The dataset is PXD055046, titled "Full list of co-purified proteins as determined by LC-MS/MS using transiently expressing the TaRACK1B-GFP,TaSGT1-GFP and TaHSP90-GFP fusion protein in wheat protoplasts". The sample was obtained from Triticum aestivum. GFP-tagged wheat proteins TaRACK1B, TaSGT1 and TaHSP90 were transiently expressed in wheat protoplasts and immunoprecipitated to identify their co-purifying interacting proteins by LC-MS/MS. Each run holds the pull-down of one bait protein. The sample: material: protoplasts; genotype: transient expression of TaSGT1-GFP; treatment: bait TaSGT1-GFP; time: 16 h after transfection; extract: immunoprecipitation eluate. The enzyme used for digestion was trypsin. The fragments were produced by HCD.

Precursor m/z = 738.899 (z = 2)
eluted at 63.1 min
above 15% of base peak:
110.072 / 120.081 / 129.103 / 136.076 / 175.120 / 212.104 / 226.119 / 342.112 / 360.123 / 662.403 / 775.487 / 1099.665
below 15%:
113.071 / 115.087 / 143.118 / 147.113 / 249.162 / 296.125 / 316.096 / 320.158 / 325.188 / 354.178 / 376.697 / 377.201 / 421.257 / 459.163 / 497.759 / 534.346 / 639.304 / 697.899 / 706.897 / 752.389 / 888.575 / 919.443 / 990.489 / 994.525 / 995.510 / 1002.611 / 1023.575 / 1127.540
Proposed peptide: ETM(ox)PNILQIFVR [99%]
Backbone bonds with an ion: 8 of 11; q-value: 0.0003; Observed mass: 1475.783 Da; Stretches of unproven order: E1-M3, F10-V11
Marked peaks: Imm-F 120.081 | y1 175.120 | int PN 212.104 | int PNI 325.188 | b3-H2O 360.123 | y3 421.257 | y4 534.346 | y5 662.403 | precursor-CH4SO²⁺ 706.897 | y6 775.487 | y7 888.575 | y8 1002.611 | y9 1099.665